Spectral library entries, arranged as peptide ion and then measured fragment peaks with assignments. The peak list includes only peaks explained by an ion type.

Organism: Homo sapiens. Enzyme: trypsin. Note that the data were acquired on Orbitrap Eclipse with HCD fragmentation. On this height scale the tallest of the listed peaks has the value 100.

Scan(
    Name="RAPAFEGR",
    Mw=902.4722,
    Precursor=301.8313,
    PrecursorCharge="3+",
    productMz=np.array([102.06, 112.09, 120.08, 141.10, 157.11, 158.09, 163.10, 169.10, 172.09, 175.12, 200.15, 211.12, 215.11, 228.15, 232.14, 249.12, 277.12, 325.20, 343.17, 344.16, 361.18, 368.24, 396.24, 508.25, 515.31, 543.30, 579.29]),
    int=np.array([5, 7, 100, 3, 6, 14, 2, 2, 3, 13, 12, 4, 7, 52, 34, 4, 2, 2, 12, 1, 34, 45, 46, 13, 7, 4, 2]),
    ann=["E immonium", "R-NH3 immonium", "F immonium", "int AP-CO", "y1-H2O", "y1-NH3", "b3++", "int AP", "y3-H2O++", "y1", "a2", "b2-NH3", "y2-NH3", "b2", "y2", "int FE-CO", "int FE", "b3", "y3-H2O", "y3-NH3", "y3", "a4", "b4", "y4", "a5", "b5", "y5"]
)
Chance of being right: 99%